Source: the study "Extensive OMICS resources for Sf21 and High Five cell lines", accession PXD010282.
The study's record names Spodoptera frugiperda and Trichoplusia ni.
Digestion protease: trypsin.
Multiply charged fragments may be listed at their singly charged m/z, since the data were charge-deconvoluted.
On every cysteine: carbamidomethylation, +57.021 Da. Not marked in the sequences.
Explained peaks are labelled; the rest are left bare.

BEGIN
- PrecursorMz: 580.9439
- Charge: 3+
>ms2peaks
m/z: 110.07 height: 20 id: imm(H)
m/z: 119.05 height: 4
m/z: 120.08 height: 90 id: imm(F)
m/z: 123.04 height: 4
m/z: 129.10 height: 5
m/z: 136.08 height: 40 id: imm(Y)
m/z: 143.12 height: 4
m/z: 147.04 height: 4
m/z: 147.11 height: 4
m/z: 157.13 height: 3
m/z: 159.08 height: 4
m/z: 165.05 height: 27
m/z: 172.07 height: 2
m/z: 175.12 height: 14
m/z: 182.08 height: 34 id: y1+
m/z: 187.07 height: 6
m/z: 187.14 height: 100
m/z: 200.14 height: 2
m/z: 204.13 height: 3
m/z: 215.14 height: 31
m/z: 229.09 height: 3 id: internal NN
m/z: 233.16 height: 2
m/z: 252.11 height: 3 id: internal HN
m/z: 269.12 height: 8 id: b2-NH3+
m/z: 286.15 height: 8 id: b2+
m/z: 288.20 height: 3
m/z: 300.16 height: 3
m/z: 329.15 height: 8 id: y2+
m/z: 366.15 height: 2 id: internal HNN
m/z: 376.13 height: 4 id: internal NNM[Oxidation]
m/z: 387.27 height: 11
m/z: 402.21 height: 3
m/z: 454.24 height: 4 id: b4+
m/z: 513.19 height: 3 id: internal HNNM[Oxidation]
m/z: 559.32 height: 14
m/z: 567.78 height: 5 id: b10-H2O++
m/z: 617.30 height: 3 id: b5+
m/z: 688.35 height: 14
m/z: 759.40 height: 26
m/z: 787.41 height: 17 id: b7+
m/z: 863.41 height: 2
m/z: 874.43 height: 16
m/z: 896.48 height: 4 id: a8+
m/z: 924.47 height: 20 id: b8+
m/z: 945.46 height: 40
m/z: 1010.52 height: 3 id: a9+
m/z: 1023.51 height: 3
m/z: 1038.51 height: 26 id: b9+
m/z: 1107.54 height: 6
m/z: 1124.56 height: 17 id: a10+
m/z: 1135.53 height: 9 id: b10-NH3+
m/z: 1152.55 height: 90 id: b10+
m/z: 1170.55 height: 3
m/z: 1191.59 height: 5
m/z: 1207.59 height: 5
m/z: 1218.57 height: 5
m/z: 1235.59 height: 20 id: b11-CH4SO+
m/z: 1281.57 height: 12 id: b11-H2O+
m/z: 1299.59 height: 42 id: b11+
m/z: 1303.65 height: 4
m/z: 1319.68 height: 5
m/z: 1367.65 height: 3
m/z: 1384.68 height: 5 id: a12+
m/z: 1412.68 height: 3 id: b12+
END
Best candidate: ERPAYAVHNNM[Oxidation]LFY, probability 99%
Molecular formula: C79H113N21O22S; Calculated monoisotopic mass: 1739.8090 Da; Error: +0.5 ppm; Matched intensity: 56%; Backbone bonds with an ion: 10 of 13